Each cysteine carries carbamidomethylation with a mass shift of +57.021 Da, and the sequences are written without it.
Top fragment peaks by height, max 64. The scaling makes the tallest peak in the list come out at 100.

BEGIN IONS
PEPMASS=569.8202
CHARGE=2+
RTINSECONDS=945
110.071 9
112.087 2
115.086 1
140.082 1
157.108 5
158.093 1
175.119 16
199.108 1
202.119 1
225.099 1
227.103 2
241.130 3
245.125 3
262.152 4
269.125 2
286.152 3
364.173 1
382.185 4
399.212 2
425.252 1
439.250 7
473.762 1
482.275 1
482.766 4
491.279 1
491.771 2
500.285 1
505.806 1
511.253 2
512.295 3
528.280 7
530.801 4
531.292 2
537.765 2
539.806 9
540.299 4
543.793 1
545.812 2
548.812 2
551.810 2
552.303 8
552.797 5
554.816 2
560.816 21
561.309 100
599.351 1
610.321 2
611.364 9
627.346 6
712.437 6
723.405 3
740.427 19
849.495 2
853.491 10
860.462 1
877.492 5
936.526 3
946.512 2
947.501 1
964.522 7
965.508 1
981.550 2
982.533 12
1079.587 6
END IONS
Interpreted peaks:
175.119,y1
262.152,y2
399.212,y3
512.295,y4
611.364,y5
853.491,y7
982.533,y8
491.771,y8++
286.152,b2
528.280,b4
627.346,b5
740.427,b6
877.492,b7
439.250,b7++
964.522,b8
482.766,b8++
157.108,y1-H2O
158.093,y1-NH3
245.125,y2-NH3
382.185,y3-NH3
965.508,y8-NH3
269.125,b2-NH3
511.253,b4-NH3
610.321,b5-NH3
723.405,b6-NH3
860.462,b7-NH3
946.512,b8-H2O
947.501,b8-NH3
473.762,b8-H2O++
500.285,a4
599.351,a5
712.437,a6
849.495,a7
936.526,a8
560.816,precursor-H2O++
561.309,precursor-NH3++
225.099,internal HS
110.071,imm. H
112.087,imm. R-NH3
Candidates:
1. RELEVIHSR | 0.99
Mods: none | Theoretical neutral mass: 1137.6255 Da | Measured neutral mass: 1137.626 Da | Termini: one end was not made by the enzyme

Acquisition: The sample was taken from Lathyrus oleraceus. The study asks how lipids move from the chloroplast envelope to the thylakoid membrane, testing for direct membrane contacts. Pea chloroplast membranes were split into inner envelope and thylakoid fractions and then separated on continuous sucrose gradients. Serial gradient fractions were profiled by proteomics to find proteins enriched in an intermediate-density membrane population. The sample: material: chloroplast membrane fraction; extract: sucrose gradient membrane fraction, in-gel tryptic digest. Protease: trypsin. The mass spectrometer used for acquisition was Orbitrap Eclipse.